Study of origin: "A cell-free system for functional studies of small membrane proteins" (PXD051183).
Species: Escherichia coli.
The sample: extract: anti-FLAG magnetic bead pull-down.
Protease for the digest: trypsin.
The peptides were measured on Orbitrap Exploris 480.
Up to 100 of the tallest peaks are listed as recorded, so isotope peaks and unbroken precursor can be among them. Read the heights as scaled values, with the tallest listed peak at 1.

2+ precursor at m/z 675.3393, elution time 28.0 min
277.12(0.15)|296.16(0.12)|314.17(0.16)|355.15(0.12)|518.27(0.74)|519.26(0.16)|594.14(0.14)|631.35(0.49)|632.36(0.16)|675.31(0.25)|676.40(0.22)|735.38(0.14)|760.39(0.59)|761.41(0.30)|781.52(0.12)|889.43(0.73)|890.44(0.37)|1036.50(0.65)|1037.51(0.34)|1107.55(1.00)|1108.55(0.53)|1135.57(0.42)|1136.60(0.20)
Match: EIAFEELGSQAR, near certain, 99%
Elemental formula: C58H92N16O21 | Calculated monoisotopic mass: 1348.6623 Da | Precursor error: +1.3 ppm | Share of listed intensity explained: 74% | Bond coverage: 6 of 11 | Organism: Escherichia coli | Precursor neutral mass: 1348.664 Da | Stretches of unproven order: E1-I2, F4-E5, S9-R12
Marked peaks:
| m/z | ion |
|---|---|
| 277.12 | int. FE |
| 296.16 | b3-H2O |
| 314.17 | b3 |
| 518.27 | y5 |
| 631.35 | y6 |
| 632.36 | y6 M+1 |
| 760.39 | y7 |
| 889.43 | b8 |
| 890.44 | b8 M+1 |
| 1036.50 | y9 |
| 1037.51 | y9 M+1 |
| 1107.55 | y10 |
| 1108.55 | y10 M+1 |